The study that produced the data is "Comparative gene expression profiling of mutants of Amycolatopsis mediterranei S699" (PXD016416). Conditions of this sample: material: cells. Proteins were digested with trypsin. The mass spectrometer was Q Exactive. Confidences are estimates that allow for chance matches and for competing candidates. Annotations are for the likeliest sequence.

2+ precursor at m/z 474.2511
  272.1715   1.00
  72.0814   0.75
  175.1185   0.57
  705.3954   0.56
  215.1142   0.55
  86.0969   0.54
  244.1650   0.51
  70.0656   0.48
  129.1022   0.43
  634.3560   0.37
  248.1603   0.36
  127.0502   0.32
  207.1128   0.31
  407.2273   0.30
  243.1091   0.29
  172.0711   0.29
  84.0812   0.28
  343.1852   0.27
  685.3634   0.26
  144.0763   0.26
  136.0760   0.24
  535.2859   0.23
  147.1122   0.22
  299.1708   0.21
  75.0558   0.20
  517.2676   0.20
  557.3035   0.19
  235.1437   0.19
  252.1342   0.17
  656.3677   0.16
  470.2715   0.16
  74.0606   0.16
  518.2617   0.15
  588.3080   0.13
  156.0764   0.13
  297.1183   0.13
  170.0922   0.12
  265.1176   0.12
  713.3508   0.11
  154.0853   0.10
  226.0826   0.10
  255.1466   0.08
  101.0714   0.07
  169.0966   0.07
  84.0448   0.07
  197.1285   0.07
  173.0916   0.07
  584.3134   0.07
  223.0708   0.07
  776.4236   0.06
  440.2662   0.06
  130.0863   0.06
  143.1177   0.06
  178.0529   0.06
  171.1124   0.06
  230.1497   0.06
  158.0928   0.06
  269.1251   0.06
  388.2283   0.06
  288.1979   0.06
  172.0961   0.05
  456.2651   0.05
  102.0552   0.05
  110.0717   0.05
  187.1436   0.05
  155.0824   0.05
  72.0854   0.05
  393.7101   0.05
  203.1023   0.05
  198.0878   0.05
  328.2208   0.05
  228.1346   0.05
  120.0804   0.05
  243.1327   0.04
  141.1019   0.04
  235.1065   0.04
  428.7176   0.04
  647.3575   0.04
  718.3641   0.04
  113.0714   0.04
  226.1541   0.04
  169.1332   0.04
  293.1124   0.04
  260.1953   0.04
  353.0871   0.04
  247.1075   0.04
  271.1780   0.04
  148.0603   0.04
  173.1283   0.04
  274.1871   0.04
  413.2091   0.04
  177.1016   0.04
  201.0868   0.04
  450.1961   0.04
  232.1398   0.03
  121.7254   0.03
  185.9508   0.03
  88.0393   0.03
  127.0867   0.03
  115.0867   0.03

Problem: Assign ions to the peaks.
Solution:
| m/z | ion |
|---|---|
| 70.0656 | P immonium |
| 72.0814 | V immonium |
| 84.0448 | Q-NH3 immonium |
| 84.0812 | K-NH3 immonium |
| 101.0714 | Q immonium |
| 129.1022 | y1-H2O |
| 130.0863 | y1-NH3 |
| 136.0760 | Y immonium |
| 144.0763 | a1 |
| 147.1122 | y1 |
| 172.0711 | b1 |
| 215.1142 | a2 |
| 226.0826 | b2-NH3 |
| 226.1541 | y2-H2O |
| 243.1091 | b2 |
| 244.1650 | y2 |
| 297.1183 | b3-NH3 |
| 299.1708 | AVQ internal |
| 407.2273 | y3 |
| 413.2091 | b4 |
| 518.2617 | y4-NH3 |
| 535.2859 | y4 |
| 634.3560 | y5 |
| 705.3954 | y6 |
| 776.4236 | y7 |

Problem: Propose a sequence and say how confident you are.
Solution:
* (+57.02)-NAAVQYPK (confidence 0.85)

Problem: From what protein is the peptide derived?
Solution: Lipoprotein (RAM_44530, A0A9R0P6P3), residues 47 to 54.

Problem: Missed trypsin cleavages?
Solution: There are none.

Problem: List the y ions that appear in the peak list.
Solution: y1, y2, y3, y4, y5, y6 and y7.

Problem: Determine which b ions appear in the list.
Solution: b1, b2 and b4.